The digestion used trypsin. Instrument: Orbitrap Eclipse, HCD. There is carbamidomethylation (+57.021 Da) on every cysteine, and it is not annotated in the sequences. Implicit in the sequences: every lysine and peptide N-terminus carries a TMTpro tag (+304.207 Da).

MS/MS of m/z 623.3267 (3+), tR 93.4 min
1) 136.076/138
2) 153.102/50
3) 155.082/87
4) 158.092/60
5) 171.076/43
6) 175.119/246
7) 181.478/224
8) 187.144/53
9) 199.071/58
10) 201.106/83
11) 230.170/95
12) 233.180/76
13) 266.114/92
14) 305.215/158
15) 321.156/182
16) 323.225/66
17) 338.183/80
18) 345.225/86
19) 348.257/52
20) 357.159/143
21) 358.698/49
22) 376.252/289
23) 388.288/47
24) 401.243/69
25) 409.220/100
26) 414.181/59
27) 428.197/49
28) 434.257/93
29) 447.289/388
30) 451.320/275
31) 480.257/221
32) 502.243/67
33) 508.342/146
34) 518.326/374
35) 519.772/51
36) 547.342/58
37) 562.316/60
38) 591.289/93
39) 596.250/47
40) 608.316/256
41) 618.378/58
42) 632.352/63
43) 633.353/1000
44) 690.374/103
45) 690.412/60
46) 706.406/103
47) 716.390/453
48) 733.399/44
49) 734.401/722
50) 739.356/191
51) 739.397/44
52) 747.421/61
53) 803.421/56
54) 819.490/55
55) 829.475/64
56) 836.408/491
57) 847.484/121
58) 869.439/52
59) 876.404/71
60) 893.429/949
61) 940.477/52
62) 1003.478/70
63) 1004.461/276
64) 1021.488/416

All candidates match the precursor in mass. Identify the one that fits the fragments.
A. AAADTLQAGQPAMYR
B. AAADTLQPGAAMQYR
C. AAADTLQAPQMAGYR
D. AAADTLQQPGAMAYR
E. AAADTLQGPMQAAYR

Which one? E, AAADTLQGPMQAAYR. Series b and y, matched ions: 10 for A, 11 for B, 10 for C, 11 for D and 15 for E.

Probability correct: 0.99
Matched peaks: [(136.076, "Y immonium"), (155.082, "int. GP"), (158.092, "y1-17"), (175.119, "y1"), (305.215, "tag ion"), (321.156, "y2-17"), (338.183, "y2"), (348.257, "a1"), (357.159, "int. PMQ"), (376.252, "b1"), (409.220, "y3"), (414.181, "int. QGPM"), (428.197, "int. PMQA"), (447.289, "b2"), (480.257, "y4"), (518.326, "b3"), (591.289, "y5-17"), (608.316, "y5"), (633.353, "b4"), (706.406, "a5"), (716.390, "b5-18"), (734.401, "b5"), (739.356, "y6"), (819.490, "a6"), (829.475, "b6-18"), (836.408, "y7"), (847.484, "b6"), (876.404, "y8-17"), (893.429, "y8"), (1004.461, "y9-17"), (1021.488, "y9")]